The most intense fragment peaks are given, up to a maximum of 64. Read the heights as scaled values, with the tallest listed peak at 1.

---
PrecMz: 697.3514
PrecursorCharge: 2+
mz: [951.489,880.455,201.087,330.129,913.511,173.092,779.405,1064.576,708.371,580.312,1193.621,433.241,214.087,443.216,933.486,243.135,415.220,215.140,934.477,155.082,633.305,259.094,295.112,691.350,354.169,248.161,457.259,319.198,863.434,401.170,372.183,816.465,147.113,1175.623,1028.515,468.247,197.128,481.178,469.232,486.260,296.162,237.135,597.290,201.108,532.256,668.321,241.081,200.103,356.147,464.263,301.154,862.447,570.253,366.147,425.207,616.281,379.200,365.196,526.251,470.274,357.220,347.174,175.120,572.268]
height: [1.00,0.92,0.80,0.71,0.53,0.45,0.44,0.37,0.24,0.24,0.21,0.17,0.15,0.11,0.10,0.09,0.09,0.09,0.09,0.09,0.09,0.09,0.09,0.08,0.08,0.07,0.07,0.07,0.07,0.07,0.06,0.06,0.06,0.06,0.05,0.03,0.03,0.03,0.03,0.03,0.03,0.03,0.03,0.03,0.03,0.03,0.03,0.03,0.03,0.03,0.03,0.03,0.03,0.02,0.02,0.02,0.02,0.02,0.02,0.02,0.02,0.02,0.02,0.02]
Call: AEELATAQFNATK
Certainty: secure, 99%
Calculated monoisotopic mass: 1392.6885 Da; Error: -0.2 ppm; Cleavages seen: 11 of 12; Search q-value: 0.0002; Observed mass: 1392.688 Da
Assignments: 147.113 is y1+, 173.092 is a2+, 200.103 is int(AQ), 201.087 is b2+, 215.140 is int(EL-CO), 241.081 is int(EE-H2O), 243.135 is int(EL), 248.161 is y2+, 259.094 is int(EE), 319.198 is y3+, 330.129 is b3+, 347.174 is int(AQF), 415.220 is a4+, 425.207 is b4-H2O+, 433.241 is y4+, 443.216 is b4+, 580.312 is y5+, 597.290 is b6-H2O+, 668.321 is b7-H2O+, 708.371 is y6+, 779.405 is y7+, 862.447 is y8-H2O+, 863.434 is y8-NH3+, 880.455 is y8+, 933.486 is y9-H2O+, 951.489 is y9+, 1064.576 is y10+, 1193.621 is y11+

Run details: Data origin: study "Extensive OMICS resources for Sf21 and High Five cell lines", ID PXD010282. Species in the dataset: Spodoptera frugiperda and Trichoplusia ni. The sample: strain: High Five; material: cells; extract: tryptic peptides, high pH reversed-phase prefractionated; method: MaxQuant Andromeda peak list, HCD FTMS. Protease used: trypsin. Note that fragments of known charge are reported as if singly charged.